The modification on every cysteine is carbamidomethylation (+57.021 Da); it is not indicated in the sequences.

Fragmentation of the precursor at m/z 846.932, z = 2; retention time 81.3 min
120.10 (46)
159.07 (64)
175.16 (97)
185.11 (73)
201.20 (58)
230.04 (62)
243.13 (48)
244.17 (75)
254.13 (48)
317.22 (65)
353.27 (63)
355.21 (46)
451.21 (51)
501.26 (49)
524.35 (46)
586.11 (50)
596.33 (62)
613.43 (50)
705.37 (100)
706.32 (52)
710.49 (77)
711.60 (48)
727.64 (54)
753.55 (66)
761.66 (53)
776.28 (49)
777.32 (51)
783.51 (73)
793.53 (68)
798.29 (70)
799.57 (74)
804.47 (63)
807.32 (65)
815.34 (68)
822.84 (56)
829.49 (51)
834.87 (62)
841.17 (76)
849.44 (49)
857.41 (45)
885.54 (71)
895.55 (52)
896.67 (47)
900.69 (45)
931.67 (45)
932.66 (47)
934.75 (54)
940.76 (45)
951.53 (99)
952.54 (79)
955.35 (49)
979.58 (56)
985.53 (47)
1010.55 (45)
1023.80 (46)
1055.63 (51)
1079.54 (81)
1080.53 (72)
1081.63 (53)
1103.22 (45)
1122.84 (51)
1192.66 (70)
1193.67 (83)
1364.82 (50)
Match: SSGVGLLQFVSGEDAAR (highly likely, 90%)
Mods: none | Elemental formula: C72H117N21O26 | Bonds covered: 6 of 16 | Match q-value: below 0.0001 | Source protein: RRM domain-containing protein (TGME49_254220, S8F7B3) | Location: 218-234 | Organism: Toxoplasma gondii | Precursor neutral mass: 1691.849 Da | Order not fixed by the main ion series: S1-L6, S11-D14, A15-R17
Ions assigned:
120.10  Imm-F
175.16  y1 or b2
317.22  y3
501.26  b6
705.37  y7
706.32  y7 13C
804.47  y8
951.53  y9
1079.54  y10
1192.66  y11

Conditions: The sample is from Toxoplasma gondii. For digestion, trypsin was used. Instrument used: Orbitrap Eclipse. Expect fragment mass errors of up to 0.5 m/z.